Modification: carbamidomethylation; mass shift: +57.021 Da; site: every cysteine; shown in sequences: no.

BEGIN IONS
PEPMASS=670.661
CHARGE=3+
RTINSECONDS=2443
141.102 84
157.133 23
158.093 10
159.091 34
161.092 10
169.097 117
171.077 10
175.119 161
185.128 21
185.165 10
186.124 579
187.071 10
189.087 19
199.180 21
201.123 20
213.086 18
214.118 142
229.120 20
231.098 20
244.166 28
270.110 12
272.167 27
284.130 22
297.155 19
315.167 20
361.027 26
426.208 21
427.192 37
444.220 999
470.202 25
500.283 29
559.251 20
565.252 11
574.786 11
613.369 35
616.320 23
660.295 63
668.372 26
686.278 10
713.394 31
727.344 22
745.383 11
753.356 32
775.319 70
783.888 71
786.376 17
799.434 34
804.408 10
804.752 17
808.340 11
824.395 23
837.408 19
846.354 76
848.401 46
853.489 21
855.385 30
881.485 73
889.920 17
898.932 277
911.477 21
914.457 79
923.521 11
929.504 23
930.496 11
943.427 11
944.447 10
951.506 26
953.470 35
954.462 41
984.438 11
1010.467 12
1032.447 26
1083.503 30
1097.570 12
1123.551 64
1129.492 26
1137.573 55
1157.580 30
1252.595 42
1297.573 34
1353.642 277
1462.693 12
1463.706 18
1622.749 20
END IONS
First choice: NVTELRPAPWADTDPGDR
Estimated confidence: 99%
Mods: none
Elemental formula: C86H132N26O30
Calculated mass: 2008.9603 Da
Backbone bonds with an ion: 12 of 17
Protein match: MrfA-like Zn-binding domain-containing protein (FRAAL0263, Q0RU05)
Residues: 69-86
Measured neutral mass: 2008.961 Da
Order taken from the database: N1-V2, E4-L5, P7-A8, P15-D17
Peak identities:
175.119: y1
444.220: y4
559.251: y5
660.295: y6
775.319: y7
846.354: y8
1032.447: y9
1129.492: y10
565.252: y10++
1297.573: y12
727.344: y13++
848.401: y15++
898.932: y16++
214.118: b2
315.167: b3
713.394: b6
881.485: b8
783.888: b14++
158.093: y1-NH3
426.208: y4-H2O
427.192: y4-NH3
889.920: y16-H2O++
297.155: b3-H2O
186.124: a2
853.489: a8
141.102: internal-PA-CO
169.097: internal-PA
187.071: internal-AD
201.123: internal-VT
213.086: internal-DP
231.098: internal-TE
270.110: internal-DPG
470.202: internal-PWAD
500.283: internal-TELR
686.278: internal-PWADTD
159.091: W immonium

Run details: This one is from Frankia alni ACN14a. Experimental condition: strain: ACN14a. Digestion enzyme: trypsin. The mass spectrometer used for acquisition was Q Exactive.